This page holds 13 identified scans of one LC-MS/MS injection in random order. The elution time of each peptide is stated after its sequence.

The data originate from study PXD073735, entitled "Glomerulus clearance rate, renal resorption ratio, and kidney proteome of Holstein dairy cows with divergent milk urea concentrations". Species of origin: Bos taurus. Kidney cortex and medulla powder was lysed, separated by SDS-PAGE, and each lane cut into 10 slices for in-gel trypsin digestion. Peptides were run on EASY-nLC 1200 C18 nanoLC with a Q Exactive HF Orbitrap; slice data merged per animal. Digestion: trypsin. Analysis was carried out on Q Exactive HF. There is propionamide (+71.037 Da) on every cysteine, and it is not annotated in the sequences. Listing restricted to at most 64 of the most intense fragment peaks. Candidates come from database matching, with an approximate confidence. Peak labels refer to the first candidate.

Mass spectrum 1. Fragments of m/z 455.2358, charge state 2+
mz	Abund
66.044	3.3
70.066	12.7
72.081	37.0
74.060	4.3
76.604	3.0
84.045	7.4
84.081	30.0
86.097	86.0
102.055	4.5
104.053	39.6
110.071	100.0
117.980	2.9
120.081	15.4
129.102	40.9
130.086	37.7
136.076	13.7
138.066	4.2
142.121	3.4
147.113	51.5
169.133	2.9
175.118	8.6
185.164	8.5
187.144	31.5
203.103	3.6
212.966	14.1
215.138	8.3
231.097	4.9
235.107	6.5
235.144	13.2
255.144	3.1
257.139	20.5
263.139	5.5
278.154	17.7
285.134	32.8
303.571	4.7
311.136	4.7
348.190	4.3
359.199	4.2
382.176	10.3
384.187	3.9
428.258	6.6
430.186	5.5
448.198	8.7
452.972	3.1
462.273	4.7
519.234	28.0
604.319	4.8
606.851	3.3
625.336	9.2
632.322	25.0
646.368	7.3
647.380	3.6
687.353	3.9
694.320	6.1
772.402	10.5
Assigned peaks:
110.07 → H immonium
86.10 → L/I immonium
147.11 → y1
129.10 → y1-H2O
104.05 → M immonium
130.09 → y1-NH3
285.13 → b2
84.08 → K-NH3 immonium
519.23 → b4
632.32 → b5
257.14 → a2
278.15 → y2
120.08 → F immonium
136.08 → Y immonium
772.40 → y6
382.18 → b6++
625.34 → y5
448.20 → b3
235.11 → internal YA
430.19 → b3-H2O
604.32 → a5
462.27 → y4
311.14 → internal FY
348.19 → internal YAL
Candidate: HFYALMK (99%)
Recorded at 45.1 min

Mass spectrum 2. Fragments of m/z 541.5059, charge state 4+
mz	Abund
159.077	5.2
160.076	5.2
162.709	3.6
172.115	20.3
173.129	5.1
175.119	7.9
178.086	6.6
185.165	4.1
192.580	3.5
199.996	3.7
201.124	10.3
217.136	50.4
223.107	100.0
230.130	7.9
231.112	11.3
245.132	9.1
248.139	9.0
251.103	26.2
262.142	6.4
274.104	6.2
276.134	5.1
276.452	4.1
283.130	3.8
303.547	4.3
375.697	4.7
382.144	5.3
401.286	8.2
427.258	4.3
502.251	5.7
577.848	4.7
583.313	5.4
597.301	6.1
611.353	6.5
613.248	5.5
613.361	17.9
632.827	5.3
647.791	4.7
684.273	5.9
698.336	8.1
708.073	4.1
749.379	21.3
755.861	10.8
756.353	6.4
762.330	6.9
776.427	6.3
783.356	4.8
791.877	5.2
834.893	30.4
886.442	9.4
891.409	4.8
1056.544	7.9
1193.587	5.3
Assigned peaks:
223.11 → a2
217.14 → internal MI-CO
834.89 → y15++
251.10 → b2
749.38 → y6
755.86 → y13++
201.12 → internal IS
886.44 → y7
245.13 → internal MI
698.34 → y12++
1056.54 → y9
756.35 → b14++
262.14 → y2
274.10 → internal SAD
597.30 → y10++
632.83 → y11++
382.14 → b3
1193.59 → y10
159.08 → internal SA
173.13 → internal IS-CO
Candidate: SYMISADMAHAVHPNYLDK (99%)
Recorded at 60.3 min

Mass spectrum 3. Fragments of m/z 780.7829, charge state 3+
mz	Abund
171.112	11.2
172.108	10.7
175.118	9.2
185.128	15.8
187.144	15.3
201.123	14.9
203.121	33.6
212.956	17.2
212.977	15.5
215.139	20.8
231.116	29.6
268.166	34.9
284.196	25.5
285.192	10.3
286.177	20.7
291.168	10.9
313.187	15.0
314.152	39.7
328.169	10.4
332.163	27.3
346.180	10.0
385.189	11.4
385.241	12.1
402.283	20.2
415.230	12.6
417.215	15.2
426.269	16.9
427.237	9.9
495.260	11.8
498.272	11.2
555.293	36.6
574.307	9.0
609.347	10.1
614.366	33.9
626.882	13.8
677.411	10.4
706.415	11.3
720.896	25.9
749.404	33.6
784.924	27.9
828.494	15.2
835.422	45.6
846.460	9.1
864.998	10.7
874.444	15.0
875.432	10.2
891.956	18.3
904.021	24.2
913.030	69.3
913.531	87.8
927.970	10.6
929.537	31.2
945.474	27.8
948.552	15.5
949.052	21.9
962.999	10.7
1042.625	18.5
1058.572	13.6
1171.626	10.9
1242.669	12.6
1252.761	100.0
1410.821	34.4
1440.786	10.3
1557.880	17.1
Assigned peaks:
1252.76 → y11
913.53 → y17++ isotope
913.03 → y17++
314.15 → b3-H2O
268.17 → internal PGL
1410.82 → y13
614.37 → y5
203.12 → a2
929.54 → y8
231.12 → b2
332.16 → b3
904.02 → y17-H2O++
949.05 → y18++ isotope
215.14 → internal TI
286.18 → internal TIA
402.28 → y3
1042.63 → y9
1557.88 → y14
185.13 → internal IA
948.55 → y18++
187.14 → internal TI-CO
828.49 → y7
417.22 → internal MTIA
626.88 → y11++
415.23 → internal PGLF
171.11 → internal GL
498.27 → b5-H2O
328.17 → internal MTI-H2O
677.41 → y12++
346.18 → internal MTI
427.24 → b4-H2O
175.12 → y1
Candidate: VMTIAPGLFGTPLLTTLPDKVR (99%)
Recorded at 85.1 min

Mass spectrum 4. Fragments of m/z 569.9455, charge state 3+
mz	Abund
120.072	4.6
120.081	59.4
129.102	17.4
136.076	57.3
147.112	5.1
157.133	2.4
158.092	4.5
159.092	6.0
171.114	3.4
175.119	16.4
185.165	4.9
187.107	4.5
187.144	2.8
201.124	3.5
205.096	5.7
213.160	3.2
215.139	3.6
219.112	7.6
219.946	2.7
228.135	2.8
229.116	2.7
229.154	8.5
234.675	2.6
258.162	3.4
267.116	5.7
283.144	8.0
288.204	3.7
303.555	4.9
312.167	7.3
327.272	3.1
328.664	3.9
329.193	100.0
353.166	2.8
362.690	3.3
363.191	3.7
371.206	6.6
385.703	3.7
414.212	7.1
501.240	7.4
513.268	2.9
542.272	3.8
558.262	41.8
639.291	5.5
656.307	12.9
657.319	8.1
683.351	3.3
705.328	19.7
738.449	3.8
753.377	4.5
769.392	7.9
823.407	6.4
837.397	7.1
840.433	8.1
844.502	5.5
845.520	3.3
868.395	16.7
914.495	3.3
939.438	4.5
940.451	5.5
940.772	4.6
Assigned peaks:
329.19 → y3
120.08 → F immonium
136.08 → Y immonium
558.26 → y6
705.33 → y7
868.40 → y8
175.12 → y1
656.31 → b5
840.43 → b7
769.39 → b6
501.24 → y5
312.17 → y3-NH3
414.21 → b3
823.41 → b7-NH3
159.09 → W immonium
205.10 → internal FG
639.29 → b5-NH3
939.44 → y9
158.09 → y1-NH3
542.27 → b4
258.16 → a2
228.14 → internal VQ
353.17 → y7++
Candidate: WVQQNIAYFGGDPGR (99%)
Recorded at 61.2 min

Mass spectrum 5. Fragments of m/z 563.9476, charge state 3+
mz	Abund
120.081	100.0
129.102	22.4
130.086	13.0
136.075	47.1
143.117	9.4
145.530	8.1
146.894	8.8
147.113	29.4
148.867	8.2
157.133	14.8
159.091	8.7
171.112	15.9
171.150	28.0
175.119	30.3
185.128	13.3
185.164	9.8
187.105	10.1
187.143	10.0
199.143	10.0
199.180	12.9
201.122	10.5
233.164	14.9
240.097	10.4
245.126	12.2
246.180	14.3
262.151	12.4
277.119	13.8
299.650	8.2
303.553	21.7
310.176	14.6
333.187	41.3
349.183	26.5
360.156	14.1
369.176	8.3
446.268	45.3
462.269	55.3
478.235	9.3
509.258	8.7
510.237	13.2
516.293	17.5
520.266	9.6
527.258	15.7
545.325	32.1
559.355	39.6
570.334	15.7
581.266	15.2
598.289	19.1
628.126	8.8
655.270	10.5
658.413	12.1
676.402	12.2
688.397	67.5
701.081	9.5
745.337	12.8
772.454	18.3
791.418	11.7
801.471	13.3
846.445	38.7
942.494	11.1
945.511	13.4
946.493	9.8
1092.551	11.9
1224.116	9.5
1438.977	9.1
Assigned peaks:
120.08 → F immonium
136.08 → Y immonium
846.45 → y6
147.11 → y1
129.10 → y1-H2O
598.29 → b6
527.26 → b5
570.33 → y4
581.27 → b6-NH3
310.18 → y2
945.51 → y7
510.24 → b5-NH3
130.09 → y1-NH3
745.34 → b7
1092.55 → y8
Candidate: QNVNAAM(+15.99)VFEFLYK (99%)
Recorded at 80.0 min

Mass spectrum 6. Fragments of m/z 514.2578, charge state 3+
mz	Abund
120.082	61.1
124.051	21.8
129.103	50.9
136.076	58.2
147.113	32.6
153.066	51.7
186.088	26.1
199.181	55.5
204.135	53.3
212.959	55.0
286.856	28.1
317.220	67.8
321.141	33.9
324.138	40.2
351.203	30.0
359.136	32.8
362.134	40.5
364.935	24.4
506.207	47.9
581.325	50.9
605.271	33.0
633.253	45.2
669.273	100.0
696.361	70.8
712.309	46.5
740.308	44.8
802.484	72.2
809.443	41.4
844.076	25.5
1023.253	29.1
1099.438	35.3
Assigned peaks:
696.36 → y6
317.22 → y3
136.08 → Y immonium
204.14 → y2
581.33 → y5
129.10 → y1-H2O
633.25 → b6
809.44 → y7
147.11 → y1
Candidate: DM(+15.99)LEAGVLDTYLGK (99%)
Recorded at 75.0 min

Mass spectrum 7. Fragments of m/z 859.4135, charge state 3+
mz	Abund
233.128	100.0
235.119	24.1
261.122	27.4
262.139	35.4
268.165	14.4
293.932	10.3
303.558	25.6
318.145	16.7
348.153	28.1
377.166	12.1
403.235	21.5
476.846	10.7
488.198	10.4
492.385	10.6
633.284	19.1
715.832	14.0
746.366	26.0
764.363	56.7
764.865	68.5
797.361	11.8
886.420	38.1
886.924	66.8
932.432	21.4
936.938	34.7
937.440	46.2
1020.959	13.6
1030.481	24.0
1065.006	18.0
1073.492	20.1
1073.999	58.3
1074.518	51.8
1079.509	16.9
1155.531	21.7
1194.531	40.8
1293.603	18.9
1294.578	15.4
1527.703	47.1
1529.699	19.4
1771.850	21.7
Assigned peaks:
233.13 → internal PY-CO
764.87 → y12++ isotope
886.92 → y14++ isotope
764.36 → y12++
1527.70 → y12
937.44 → y15++ isotope
1194.53 → y9
886.42 → y14++
262.14 → y2
936.94 → y15++
348.15 → internal PYS
261.12 → internal PY
746.37 → y6
235.12 → internal PH
1771.85 → y14
932.43 → y7
1073.49 → y17++
633.28 → y5
1293.60 → y10
1065.01 → y17-NH3++
1079.51 → y8
318.15 → internal GPY
268.17 → b3
715.83 → y11++
1020.96 → y16-H2O++
377.17 → y3
488.20 → y4-NH3
Candidate: IGPYSWTPFPHVDFWLQQDDK (99%)
Recorded at 85.3 min

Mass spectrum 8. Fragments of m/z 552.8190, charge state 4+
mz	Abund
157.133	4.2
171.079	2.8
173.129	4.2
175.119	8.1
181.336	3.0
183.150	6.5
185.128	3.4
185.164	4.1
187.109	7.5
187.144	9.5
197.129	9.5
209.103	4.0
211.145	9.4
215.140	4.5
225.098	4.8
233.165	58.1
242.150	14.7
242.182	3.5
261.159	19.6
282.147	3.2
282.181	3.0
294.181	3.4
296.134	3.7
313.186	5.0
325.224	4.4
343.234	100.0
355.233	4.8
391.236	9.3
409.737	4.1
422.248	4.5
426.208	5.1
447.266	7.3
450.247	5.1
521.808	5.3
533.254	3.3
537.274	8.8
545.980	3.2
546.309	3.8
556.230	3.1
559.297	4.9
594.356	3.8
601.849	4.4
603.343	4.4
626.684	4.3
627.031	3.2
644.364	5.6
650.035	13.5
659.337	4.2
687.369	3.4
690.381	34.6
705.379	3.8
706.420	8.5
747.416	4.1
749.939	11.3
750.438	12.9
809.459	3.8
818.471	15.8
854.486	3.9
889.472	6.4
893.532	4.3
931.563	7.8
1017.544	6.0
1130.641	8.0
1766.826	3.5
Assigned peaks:
233.17 → a2
690.38 → y6
261.16 → b2
818.47 → y7
242.15 → internal AAV
650.04 → y19+++
750.44 → y14++ isotope
749.94 → y14++
391.24 → y3
706.42 → y13++
1130.64 → y10
931.56 → y8
521.81 → y9-NH3++
313.19 → internal AQL
355.23 → internal LAAV
409.74 → y7++
809.46 → y15-H2O++
296.13 → internal AHS
294.18 → y2
687.37 → b14-NH3++
545.98 → y15+++
282.18 → internal PLA
Candidate: FLAAVAHSPLAAQLKPTTPFK (99%)
Recorded at 81.8 min

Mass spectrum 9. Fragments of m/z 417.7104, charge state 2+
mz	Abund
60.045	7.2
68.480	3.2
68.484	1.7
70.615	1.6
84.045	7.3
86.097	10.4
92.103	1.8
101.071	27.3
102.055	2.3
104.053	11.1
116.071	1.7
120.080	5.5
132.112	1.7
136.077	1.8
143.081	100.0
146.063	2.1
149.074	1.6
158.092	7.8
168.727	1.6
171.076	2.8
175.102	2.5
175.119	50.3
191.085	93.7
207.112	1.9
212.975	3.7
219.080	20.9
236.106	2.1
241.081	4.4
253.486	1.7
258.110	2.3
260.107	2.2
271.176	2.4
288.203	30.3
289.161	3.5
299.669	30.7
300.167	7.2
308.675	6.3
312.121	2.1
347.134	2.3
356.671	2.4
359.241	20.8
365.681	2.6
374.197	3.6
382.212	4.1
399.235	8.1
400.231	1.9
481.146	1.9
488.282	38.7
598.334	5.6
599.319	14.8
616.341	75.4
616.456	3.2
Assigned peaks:
191.09 → a2
616.34 → y5
175.12 → y1
488.28 → y4
299.67 → y5-H2O++
288.20 → y2
101.07 → Q immonium
219.08 → b2
359.24 → y3
599.32 → y5-NH3
104.05 → M immonium
86.10 → L/I immonium
158.09 → y1-NH3
84.05 → E-H2O immonium
60.05 → a1
308.68 → y5++
598.33 → y5-H2O
374.20 → y6++
365.68 → y6-NH3++
271.18 → y2-NH3
258.11 → internal QE
347.13 → b3
102.06 → E immonium
260.11 → internal MQ
Candidate: SMQEALR (99%)
Recorded at 22.3 min

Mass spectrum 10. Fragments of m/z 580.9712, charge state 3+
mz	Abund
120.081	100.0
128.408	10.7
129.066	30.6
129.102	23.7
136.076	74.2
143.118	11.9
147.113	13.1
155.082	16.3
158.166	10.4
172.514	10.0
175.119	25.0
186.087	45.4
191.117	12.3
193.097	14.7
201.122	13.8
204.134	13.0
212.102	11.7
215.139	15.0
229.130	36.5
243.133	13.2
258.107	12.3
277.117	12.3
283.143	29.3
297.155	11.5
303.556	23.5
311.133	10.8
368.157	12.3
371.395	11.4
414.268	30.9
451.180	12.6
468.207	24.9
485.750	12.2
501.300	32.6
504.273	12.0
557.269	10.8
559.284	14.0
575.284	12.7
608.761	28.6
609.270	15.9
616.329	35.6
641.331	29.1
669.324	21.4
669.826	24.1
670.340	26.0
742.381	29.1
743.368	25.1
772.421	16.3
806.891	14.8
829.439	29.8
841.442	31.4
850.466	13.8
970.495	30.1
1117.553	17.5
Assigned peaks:
616.33 → y6
501.30 → y5
414.27 → y4
829.44 → y9
670.34 → b7
468.21 → b5-H2O
129.10 → y1-H2O
772.42 → y8
147.11 → y1
204.13 → y2
258.11 → b3
Candidate: EGALDLALEGGVDSPIGK (99%)
Apparently also in the isolation window: GAGAFGYFEVTHDITR, 3+, precursor 580.95. Ions: b2 129.07, y1 175.12, b3 186.09, y4 504.27, y5 641.33, y6 742.38, y8 970.50, y9 1117.55
Recorded at 76.4 min

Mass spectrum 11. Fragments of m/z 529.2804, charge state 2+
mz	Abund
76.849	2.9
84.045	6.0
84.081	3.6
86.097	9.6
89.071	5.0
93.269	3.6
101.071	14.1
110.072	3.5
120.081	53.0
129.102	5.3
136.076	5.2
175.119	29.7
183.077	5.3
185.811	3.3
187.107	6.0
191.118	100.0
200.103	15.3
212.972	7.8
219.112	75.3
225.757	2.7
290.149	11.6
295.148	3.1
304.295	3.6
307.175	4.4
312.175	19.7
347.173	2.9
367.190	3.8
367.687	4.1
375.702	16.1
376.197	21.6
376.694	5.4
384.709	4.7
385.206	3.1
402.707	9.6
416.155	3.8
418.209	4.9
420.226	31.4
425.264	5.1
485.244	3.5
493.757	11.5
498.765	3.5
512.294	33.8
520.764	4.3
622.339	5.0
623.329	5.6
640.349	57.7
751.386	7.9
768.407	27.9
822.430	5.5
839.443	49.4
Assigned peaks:
191.12 → a2
219.11 → b2
640.35 → y5
120.08 → F immonium
839.44 → y7
512.29 → y4
420.23 → y7++
175.12 → y1
768.41 → y6
376.20 → y6-NH3++
312.18 → y2
375.70 → y6-H2O++
200.10 → internal AQ
101.07 → Q immonium
290.15 → b3
493.76 → y8++
86.10 → L/I immonium
751.39 → y6-NH3
84.05 → Q-NH3 immonium
623.33 → y5-NH3
822.43 → y7-NH3
425.26 → y3
622.34 → y5-H2O
418.21 → b4
384.71 → y6++
520.76 → parent-NH3++
485.24 → y8-NH3++
110.07 → H immonium
295.15 → y2-NH3
347.17 → internal FAQ
Candidate: AFAQQSLHR (99%)
Recorded at 21.0 min

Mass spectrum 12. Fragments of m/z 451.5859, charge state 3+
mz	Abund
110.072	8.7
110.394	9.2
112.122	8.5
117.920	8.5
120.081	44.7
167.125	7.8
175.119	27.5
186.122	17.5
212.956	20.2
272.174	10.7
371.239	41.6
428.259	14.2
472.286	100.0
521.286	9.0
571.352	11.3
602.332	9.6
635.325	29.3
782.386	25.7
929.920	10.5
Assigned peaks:
472.29 → y4
120.08 → F immonium
371.24 → y3
635.33 → b6
175.12 → y1
782.39 → b7
186.12 → y3++
571.35 → y5
521.29 → b5
110.07 → H immonium
Candidate: NVHGINFVTPVR (99%)
Recorded at 54.5 min

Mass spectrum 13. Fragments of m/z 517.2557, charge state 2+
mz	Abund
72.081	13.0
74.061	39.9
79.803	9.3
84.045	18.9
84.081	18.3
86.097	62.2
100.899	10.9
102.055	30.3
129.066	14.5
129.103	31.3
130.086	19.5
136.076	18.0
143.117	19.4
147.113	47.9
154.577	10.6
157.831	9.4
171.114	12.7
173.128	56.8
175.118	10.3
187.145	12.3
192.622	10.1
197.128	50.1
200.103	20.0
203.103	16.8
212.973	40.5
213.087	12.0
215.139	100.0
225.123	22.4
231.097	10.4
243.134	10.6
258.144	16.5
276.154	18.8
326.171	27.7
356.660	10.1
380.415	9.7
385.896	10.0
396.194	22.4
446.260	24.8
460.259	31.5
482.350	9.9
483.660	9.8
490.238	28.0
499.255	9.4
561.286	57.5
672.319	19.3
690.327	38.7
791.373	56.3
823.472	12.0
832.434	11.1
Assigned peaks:
215.14 → a2
86.10 → L/I immonium
561.29 → y5
791.37 → y7
147.11 → y1
74.06 → T immonium
690.33 → y6
129.10 → y1-H2O
102.06 → a1
326.17 → b3-H2O
446.26 → y4
225.12 → b2-H2O
396.19 → y7++
130.09 → y1-NH3
143.12 → internal GL-CO
672.32 → y6-H2O
84.05 → E-H2O immonium
276.15 → y2
84.08 → K-NH3 immonium
203.10 → internal TE-CO
258.14 → y2-H2O
171.11 → internal GL
213.09 → internal TE-H2O
243.13 → b2
231.10 → internal TE
Candidate: ELTEDGLEK (99%)
Recorded at 31.6 min